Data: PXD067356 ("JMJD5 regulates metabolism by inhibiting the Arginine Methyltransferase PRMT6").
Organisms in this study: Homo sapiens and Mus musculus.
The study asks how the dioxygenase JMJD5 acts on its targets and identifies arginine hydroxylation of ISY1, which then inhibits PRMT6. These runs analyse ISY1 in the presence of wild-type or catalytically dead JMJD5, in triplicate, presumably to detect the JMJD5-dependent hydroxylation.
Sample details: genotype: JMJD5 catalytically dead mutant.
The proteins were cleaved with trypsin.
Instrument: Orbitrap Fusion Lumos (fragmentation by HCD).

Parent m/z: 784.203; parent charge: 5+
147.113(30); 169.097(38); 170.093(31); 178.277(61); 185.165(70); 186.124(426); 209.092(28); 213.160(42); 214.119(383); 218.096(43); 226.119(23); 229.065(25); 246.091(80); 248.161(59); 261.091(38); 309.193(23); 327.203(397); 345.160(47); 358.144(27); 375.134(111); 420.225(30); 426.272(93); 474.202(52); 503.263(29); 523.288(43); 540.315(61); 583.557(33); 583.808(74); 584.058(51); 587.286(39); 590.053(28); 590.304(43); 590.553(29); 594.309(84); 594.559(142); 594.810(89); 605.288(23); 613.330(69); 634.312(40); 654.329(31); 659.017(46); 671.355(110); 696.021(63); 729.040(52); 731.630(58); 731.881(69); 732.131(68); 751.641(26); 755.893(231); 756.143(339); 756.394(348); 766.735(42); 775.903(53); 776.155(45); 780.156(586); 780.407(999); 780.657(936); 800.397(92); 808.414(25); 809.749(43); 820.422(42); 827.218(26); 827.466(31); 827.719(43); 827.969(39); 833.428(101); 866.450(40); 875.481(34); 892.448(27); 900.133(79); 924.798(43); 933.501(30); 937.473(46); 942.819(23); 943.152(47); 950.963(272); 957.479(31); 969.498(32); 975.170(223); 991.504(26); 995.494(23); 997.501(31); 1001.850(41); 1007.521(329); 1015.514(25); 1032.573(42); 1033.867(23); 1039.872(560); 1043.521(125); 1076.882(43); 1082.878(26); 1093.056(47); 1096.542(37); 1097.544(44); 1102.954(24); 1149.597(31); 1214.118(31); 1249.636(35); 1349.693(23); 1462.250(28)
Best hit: NVIVNMEPPPQTVAELVGKPSHQMSRSDAESLAGVTK
Estimated probability: 0.99
Intensity explained: 43%
Backbone bonds with an ion: 20 of 36
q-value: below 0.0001
Taxon: Homo sapiens
Observed mass: 3915.979 Da
Ions assigned:
| m/z | ion |
|---|---|
| 147.11 | y1 |
| 186.12 | a2 |
| 214.12 | b2 |
| 248.16 | y2 |
| 309.19 | b3-H2O |
| 327.20 | b3 |
| 345.16 | int. VNM |
| 358.14 | int. MEP |
| 375.13 | int. NME |
| 420.23 | int. PPPQ |
| 426.27 | b4 |
| 474.20 | int. VNME |
| 523.29 | b5-NH3 |
| 540.32 | b5 |
| 634.31 | y18(3+) |
| 654.33 | b6-NH3 |
| 671.36 | b6 |
| 696.02 | y20(3+) |
| 729.04 | y21(3+) |
| 766.74 | y22(3+) |
| 800.40 | b7 |
| 809.75 | y23(3+) |
| 833.43 | y24(3+) |
| 866.45 | b24(3+) |
| 875.48 | y9 |
| 900.13 | y26(3+) |
| 942.82 | y27(3+) |
| 943.15 | y27(3+) M+1 |
| 950.96 | y18(2+) |
| 975.17 | y28(3+) |
| 1007.52 | y29(3+) |
| 1039.87 | y30(3+) |
| 1043.52 | y20(2+) |
| 1082.88 | y31(3+) |
| 1093.06 | y21(2+) |
| 1149.60 | y22(2+) |
| 1214.12 | y23(2+) |
| 1249.64 | y24(2+) |
| 1349.69 | y26(2+) |
| 1462.25 | y28(2+) |